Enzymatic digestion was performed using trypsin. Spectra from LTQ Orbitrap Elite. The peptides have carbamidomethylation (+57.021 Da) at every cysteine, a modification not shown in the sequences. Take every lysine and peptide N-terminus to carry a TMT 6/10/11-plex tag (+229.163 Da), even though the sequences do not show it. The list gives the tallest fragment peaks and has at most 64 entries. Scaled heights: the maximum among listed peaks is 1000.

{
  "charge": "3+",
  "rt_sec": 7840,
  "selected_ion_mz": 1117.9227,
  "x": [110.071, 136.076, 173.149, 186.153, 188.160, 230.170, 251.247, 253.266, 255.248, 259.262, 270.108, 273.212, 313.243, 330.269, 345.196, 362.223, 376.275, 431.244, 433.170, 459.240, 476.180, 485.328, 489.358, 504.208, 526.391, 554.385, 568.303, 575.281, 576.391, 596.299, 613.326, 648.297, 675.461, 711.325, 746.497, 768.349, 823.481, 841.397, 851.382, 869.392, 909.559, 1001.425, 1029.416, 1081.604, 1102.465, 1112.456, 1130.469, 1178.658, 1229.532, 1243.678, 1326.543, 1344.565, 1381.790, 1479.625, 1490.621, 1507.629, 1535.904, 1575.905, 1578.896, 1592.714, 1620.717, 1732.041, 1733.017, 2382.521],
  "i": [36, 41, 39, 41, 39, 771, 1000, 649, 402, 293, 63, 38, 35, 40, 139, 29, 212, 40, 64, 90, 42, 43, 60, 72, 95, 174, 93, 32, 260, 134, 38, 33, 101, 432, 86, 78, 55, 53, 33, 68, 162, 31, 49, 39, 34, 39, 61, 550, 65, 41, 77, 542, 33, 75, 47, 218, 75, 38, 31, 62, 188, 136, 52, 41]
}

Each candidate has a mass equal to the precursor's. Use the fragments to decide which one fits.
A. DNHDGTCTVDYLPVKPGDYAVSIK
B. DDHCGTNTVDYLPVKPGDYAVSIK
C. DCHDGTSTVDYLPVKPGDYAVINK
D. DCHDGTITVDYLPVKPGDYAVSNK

A, that is, DNHDGTCTVDYLPVKPGDYAVSIK. Ion matches (b and y): 22 for A, 17 for B, 2 for C and 3 for D.

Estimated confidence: high, 99%
Labelled peaks:
| m/z | ion |
|---|---|
| 110.071 | immonium H |
| 136.076 | immonium Y |
| 230.170 | tag ion |
| 270.108 | int(PGD) |
| 345.196 | b1 |
| 376.275 | y1 |
| 431.244 | a2 |
| 433.170 | int(PGDY) |
| 459.240 | b2 |
| 476.180 | int(CTVD) |
| 489.358 | y2 |
| 504.208 | int(PGDYA) |
| 554.385 | int(PVK) |
| 568.303 | a3 |
| 576.391 | y3 |
| 596.299 | b3 |
| 675.461 | y4 |
| 711.325 | b4 |
| 746.497 | y5 |
| 768.349 | b5 |
| 823.481 | int(PVKPGD) |
| 841.397 | a6 |
| 851.382 | b6-H2O |
| 869.392 | b6 |
| 909.559 | y6 |
| 1001.425 | a7 |
| 1029.416 | b7 |
| 1081.604 | y8 |
| 1112.456 | b8-H2O |
| 1130.469 | b8 |
| 1178.658 | y9 |
| 1229.532 | b9 |
| 1326.543 | b10-H2O |
| 1344.565 | b10 |
| 1479.625 | a11 |
| 1507.629 | b11 |
| 1535.904 | y10 |
| 1592.714 | a12 |
| 1620.717 | b12 |
| 1732.041 | y12 |